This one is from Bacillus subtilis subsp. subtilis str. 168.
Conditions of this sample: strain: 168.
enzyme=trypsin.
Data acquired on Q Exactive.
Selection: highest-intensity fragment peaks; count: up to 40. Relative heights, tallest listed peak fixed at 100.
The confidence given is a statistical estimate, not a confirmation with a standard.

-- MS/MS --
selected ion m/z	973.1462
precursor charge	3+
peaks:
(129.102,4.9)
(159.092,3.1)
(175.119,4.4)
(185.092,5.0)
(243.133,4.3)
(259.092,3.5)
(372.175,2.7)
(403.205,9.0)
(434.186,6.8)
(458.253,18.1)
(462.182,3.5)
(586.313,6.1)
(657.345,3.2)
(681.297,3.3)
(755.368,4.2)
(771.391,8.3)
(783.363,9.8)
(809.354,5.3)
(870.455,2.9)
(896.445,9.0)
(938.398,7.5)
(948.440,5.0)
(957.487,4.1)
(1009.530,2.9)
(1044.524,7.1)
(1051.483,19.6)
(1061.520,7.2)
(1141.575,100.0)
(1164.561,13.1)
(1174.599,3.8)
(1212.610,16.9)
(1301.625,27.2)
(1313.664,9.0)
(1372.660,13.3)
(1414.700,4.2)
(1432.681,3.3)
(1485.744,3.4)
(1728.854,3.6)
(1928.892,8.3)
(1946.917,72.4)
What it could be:
1. ISKEEMTEILEEATTAPSSVNAQPWR (prob. 99%)
Modified residues: none
Chemical formula: C125H201N33O45S
Cleavages seen: 16 of 25
From protein: Putative NAD(P)H nitroreductase YdgI (ydgI, P96707)
Protein positions: 26-51
Observed mass: 2916.417 Da
Order not shown by the fragments: I1-E4, E5-E8, Q23-W25
Fragment ions:
immonium W	159.092
y1	175.119
internal PS	185.092
internal EI	243.133
internal EE	259.092
internal LEE	372.175
b4	458.253
y4	586.313
y5	657.345
y6	771.391
y7	870.455
b8	948.440
y8	957.487
y9	1044.524
b9	1061.520
y10	1141.575
b10	1174.599
y11	1212.610
y12	1313.664
y13	1414.700
b12	1432.681
y14	1485.744